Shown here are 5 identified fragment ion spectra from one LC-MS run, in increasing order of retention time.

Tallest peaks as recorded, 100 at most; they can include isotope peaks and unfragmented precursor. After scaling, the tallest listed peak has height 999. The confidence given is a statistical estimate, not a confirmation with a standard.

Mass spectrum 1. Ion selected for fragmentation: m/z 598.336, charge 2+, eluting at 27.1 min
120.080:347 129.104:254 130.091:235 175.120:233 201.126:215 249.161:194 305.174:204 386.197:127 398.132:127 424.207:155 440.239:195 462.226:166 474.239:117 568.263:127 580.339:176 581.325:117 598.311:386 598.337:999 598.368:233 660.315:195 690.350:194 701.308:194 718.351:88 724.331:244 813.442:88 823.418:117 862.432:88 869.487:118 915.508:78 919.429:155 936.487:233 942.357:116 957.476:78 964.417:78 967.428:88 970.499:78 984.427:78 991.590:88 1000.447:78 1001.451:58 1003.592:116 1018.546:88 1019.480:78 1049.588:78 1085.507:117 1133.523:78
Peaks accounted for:
129.10 → y1-H2O+
724.33 → b6+
936.49 → b8+
869.49 → y7+
474.24 → b4+
823.42 → b7+
1003.59 → y9-CH4SO+
1049.59 → b9+
Best match: KPTM(+15.99)SYVILK
Probability correct: 0.98
Bond coverage: 6 of 9
Measured neutral mass: 1194.657 Da

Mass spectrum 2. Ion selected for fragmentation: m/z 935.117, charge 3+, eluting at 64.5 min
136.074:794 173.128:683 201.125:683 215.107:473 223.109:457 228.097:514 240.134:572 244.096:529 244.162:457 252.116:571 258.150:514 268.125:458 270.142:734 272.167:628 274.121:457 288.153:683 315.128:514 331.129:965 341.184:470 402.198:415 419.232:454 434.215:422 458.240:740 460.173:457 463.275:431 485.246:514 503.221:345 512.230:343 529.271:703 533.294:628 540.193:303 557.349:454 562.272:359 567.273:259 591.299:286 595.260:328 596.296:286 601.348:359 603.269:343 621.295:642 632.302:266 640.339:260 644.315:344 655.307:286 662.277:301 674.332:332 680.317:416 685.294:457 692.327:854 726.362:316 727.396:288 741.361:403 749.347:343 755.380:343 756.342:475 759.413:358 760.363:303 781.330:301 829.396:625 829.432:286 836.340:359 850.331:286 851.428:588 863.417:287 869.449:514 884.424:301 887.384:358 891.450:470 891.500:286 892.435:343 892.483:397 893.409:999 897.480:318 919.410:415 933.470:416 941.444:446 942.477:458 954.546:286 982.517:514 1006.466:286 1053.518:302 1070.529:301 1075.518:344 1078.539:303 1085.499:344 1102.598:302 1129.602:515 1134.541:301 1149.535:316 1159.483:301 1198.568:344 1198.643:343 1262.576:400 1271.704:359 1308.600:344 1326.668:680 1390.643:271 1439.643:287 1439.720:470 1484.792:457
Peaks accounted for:
893.41 → y7+
136.07 → imm(Y)
270.14 → b3-H2O+
173.13 → a2+
201.13 → b2+
288.15 → b3+
621.30 → y5-CH4SO+
829.40 → y7-CH4SO+
756.34 → y6+
341.18 → b4-H2O+
942.48 → y8-CH4SO+
685.29 → y5+
1262.58 → y10+
1070.53 → y9-CH4SO+
1134.54 → y9+
1006.47 → y8+
1390.64 → y11+
Best match: ISSASYSQDVVYLQQQLHAYAM(+15.99)ER
Probability correct: 0.90
Bond coverage: 9 of 23
Measured neutral mass: 2802.329 Da

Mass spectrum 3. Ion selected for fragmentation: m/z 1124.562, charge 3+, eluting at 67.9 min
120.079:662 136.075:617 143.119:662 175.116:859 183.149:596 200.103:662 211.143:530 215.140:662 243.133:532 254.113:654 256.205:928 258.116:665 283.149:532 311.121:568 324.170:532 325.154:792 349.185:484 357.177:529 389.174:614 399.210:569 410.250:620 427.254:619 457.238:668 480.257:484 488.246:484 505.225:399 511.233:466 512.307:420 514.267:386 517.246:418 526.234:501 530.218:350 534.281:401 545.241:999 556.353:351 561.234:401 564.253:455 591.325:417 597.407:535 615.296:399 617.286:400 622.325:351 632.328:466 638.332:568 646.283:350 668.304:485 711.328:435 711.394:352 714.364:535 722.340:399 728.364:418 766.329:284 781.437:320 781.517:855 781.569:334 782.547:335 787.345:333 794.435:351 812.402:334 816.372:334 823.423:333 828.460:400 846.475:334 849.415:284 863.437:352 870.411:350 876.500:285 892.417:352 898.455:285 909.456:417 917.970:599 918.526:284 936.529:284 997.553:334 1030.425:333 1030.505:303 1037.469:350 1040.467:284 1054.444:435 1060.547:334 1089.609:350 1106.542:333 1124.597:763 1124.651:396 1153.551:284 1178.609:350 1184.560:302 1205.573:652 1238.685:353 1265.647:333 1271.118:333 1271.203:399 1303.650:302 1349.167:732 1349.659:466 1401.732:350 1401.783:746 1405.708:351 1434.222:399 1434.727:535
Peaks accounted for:
545.24 → b6-NH3+
175.12 → y1+
781.52 → y7+
325.15 → b4-NH3+
1349.17 → y24++
120.08 → imm(F)
200.10 → b2+
254.11 → b3-NH3+
136.08 → imm(Y)
917.97 → y15++
597.41 → y5+
714.36 → b8-H2O+
1434.73 → y26++ isotope
324.17 → b4-H2O+
1349.66 → y24++ isotope
909.46 → y15-NH3++
1434.22 → y26++
1405.71 → y25++
1401.73 → y12+
1271.12 → y22++
Best match: QAAAYGLGVMAQFGGDNYRPFC(+57.02)TDALPLLVR
Probability correct: 0.90
Bond coverage: 10 of 30
Measured neutral mass: 3370.664 Da

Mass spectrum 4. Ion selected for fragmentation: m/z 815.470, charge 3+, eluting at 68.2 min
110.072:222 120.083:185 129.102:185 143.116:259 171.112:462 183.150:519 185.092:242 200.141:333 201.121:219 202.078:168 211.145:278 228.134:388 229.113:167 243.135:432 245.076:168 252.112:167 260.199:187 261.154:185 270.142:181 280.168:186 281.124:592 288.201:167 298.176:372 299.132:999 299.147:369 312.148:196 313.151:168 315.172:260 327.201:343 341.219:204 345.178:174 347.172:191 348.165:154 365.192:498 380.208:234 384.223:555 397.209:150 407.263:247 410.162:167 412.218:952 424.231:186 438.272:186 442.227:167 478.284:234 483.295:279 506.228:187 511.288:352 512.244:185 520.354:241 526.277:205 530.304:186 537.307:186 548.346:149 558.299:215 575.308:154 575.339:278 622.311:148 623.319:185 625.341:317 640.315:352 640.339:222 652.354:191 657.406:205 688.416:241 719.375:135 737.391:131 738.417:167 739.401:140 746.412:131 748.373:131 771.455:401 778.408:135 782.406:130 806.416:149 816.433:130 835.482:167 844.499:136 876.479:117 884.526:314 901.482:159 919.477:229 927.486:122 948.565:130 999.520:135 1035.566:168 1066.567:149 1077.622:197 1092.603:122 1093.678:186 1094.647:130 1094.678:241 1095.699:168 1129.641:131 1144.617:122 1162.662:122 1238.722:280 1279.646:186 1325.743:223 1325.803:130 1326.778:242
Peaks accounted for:
171.11 → b2+
771.46 → y6+
884.53 → y7+
1238.72 → y11+
143.12 → a2+
407.26 → y3+
520.35 → y4+
1094.68 → y9+
1325.74 → y12+
110.07 → imm(H)
657.41 → y5+
1077.62 → y9-NH3+
260.20 → y2+
120.08 → imm(F)
129.10 → y1-H2O+
Best match: GLVPSNLVEPISGSPILNHLFLK
Probability correct: 0.90
Bond coverage: 10 of 22
Measured neutral mass: 2443.388 Da

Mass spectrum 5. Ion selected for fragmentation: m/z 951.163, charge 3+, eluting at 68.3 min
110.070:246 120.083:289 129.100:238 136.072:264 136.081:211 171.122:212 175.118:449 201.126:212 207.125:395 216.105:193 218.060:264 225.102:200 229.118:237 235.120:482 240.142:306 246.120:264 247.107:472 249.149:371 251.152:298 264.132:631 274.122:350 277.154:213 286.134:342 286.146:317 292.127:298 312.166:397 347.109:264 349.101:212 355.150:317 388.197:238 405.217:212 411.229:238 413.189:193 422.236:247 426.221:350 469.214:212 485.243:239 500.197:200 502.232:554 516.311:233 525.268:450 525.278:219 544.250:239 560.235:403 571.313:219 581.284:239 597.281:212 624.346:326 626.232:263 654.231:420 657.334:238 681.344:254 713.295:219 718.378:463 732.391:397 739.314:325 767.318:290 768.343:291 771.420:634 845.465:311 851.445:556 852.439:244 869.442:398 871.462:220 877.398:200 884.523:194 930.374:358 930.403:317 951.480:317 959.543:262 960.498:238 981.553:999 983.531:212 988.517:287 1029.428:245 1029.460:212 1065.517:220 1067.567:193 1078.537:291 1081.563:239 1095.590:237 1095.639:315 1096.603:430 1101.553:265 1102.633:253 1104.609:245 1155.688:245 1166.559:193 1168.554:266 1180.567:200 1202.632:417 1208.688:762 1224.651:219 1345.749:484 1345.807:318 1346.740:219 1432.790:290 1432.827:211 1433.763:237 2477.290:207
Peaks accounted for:
981.55 → y8+
1208.69 → y10+
771.42 → y6+
264.13 → a2+
502.23 → b4-H2O+
1345.75 → y11+
175.12 → y1+
560.24 → b5-NH3+
274.12 → b2-H2O+
426.22 → y3+
624.35 → y5+
292.13 → b2+
1432.79 → y12+
120.08 → imm(F)
988.52 → y17++
110.07 → imm(H)
1081.56 → y19++
1095.59 → y9+
525.28 → y4+
405.22 → b3+
884.52 → y7+
Best match: QYLDGISVSDEVLSHLNPLFVVNHR
Probability correct: 0.99
Bond coverage: 15 of 24
Measured neutral mass: 2850.467 Da

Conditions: Taxonomy: Mus musculus. Testis lysates immunoprecipitated with anti-GFP mAb magnetic beads; SDS elution, TCA precipitation, reduction/alkylation, trypsin digestion; nanoLC C18 90 min gradient on TripleTOF 5600, IDA mode. Experimental condition: material: testis; genotype: PRSS37-EGFP knock-in heterozygous; extract: anti-GFP immunoprecipitation. Digestion enzyme: trypsin. Instrument = TripleTOF 5600.